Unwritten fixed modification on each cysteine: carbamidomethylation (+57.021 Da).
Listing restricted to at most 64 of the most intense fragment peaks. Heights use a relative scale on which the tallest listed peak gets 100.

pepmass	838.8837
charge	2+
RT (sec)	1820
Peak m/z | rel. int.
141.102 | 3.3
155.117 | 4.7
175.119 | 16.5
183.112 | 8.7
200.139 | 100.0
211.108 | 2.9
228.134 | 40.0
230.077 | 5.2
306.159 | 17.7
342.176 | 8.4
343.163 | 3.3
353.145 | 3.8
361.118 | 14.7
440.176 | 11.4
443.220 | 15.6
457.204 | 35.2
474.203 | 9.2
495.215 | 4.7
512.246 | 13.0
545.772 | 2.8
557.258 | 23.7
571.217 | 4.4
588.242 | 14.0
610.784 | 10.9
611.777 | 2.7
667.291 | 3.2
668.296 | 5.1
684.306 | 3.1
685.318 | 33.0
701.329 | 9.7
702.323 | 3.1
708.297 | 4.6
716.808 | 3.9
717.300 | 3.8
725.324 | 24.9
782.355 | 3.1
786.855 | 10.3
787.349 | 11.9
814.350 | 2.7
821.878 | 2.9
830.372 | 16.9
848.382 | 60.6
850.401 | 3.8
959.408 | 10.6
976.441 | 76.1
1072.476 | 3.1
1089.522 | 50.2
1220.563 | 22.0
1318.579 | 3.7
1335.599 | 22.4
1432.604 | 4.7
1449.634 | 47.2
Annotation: y1 (175.119); y2 (306.159); y3 (443.220); y4 (557.258); y5 (685.318); y6 (848.382); y7 (976.441); y8 (1089.522); y9 (1220.563); y9 2+ (610.784); y10 (1335.599); y10 2+ (668.296); y11 (1449.634); y11 2+ (725.324); b2 (228.134); b3 (342.176); b4 (457.204); b5 (588.242); b6 (701.329); y7-NH3 (959.408); y10-NH3 (1318.579); y11-NH3 (1432.604); y11-NH3 2+ (716.808); b2-NH3 (211.108); b4-NH3 (440.176); b5-NH3 (571.217); b6-NH3 (684.306); a2 (200.139); parent-NH3 2+ (830.372); ND internal (230.077); IND internal (343.163); NDM internal (361.118); INDM internal (474.203)
Best match: NINDMLQYQNHMR (0.99)
Error: -1.8 ppm
Bonds covered: 11 of 12
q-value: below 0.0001
Source protein: GOLD domain-containing protein (NEZAVI_LOCUS7324, A0A9P0H8H1)
Location: 162-174
Species: Nezara viridula
Neutral mass: 1675.753 Da

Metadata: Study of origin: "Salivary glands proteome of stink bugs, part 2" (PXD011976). Species: Nezara viridula. Sample conditions: material: salivary glands; sex and stage: mature female; extract: soluble protein extract, trypsin digest. Digestion: trypsin. The data come from Q Exactive Plus.